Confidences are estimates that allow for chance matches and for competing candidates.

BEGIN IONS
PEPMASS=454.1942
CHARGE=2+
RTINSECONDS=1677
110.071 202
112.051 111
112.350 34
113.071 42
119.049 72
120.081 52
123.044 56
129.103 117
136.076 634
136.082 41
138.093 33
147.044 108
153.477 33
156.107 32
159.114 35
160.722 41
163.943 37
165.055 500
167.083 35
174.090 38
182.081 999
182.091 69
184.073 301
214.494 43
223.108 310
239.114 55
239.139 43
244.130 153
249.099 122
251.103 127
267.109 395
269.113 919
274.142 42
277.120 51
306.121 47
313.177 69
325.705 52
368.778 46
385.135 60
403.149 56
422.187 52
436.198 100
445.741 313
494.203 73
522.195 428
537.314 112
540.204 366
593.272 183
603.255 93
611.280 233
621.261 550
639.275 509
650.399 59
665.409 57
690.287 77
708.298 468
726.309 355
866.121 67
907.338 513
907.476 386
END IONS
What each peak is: imm. H at 110.071, imm. Y at 136.076, y_1+ at 182.081, a_2+ at 239.114, b_2-H2O+ at 249.099, y_2-H2O+ at 251.103, b_2+ at 267.109, y_2+ at 269.113, internal SVS at 274.142, b_3-H2O+ at 306.121, internal EGES at 403.149, b_5-H2O+ at 522.195, b_5+ at 540.204, a_6+ at 611.280, b_6-H2O+ at 621.261, b_6+ at 639.275, b_7-H2O+ at 708.298, b_7+ at 726.309
Ranking:
1) HEGESVSY (0.98)
Modified residues: none; Molecular formula: C38H54N10O16; Error: +2.1 ppm; Matched intensity: 58%; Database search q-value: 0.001; Protein match: Nuclear receptor coactivator 2 (NCOA2, Q15596); Position in protein: 311-318; Protein's organism: Homo sapiens; Neutral mass: 906.374 Da

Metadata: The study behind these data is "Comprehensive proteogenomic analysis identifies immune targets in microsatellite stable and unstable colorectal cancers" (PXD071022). The biological material was derived from Homo sapiens. Conditions of this sample: material: primary tumor tissue (large intestine); clinical group: colorectal adenocarcinoma; extract: HLA class I peptides (W6/32 immunoprecipitation). Keep in mind that nobody digested this sample with a protease before measuring it. Data acquired on Orbitrap Ascend.